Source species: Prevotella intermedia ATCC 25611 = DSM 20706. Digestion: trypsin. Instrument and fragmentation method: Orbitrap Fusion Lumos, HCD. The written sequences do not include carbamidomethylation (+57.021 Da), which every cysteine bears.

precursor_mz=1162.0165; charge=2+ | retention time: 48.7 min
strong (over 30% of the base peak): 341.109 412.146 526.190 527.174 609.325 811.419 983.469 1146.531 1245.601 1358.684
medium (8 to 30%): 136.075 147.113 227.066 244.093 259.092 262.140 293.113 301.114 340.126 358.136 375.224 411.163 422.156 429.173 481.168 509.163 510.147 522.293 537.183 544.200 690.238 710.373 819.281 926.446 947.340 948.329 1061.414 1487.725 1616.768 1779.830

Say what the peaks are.
m/z 147.113: y_1 +K
m/z 262.140: y_2 +D
m/z 375.224: y_3 +I
m/z 522.293: y_4 +F
m/z 609.325: y_5 +S
m/z 710.373: y_6 +T
m/z 811.419: y_7 +T
m/z 926.446: y_8 +D
m/z 983.469: y_9 +G
m/z 1146.531: y_10 +Y
m/z 1245.601: y_11 +V
m/z 1358.684: y_12 +I
m/z 1487.725: y_13 +E
m/z 1616.768: y_14 +E
m/z 1779.830: y_15 +Y
m/z 244.093: b_2 +QD
m/z 358.136: b_3 +N
m/z 429.173: b_4 +A
m/z 544.200: b_5 +D
m/z 227.066: b_2-NH3
m/z 340.126: b_3-H2O
m/z 341.109: b_3-NH3
m/z 411.163: b_4-H2O
m/z 412.146: b_4-NH3
m/z 526.190: b_5-H2O
m/z 527.174: b_5-NH3
m/z 690.238: b_6-NH3
m/z 819.281: b_7-NH3
m/z 947.340: b_8-H2O
m/z 948.329: b_8-NH3
m/z 1061.414: b_9-NH3
m/z 259.092: int EE
m/z 293.113: int YE
m/z 301.114: int DNA
m/z 422.156: int YEE
m/z 537.183: int DYEE
m/z 136.075: immonium Y

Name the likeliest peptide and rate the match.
{"QDNADYEEIVYGDTTSFIDK": "99%"}

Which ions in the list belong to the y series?
y1, y2, y3, y4, y5, y6, y7, y8, y9, y10, y11, y12, y13, y14 and y15.

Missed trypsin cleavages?
Zero.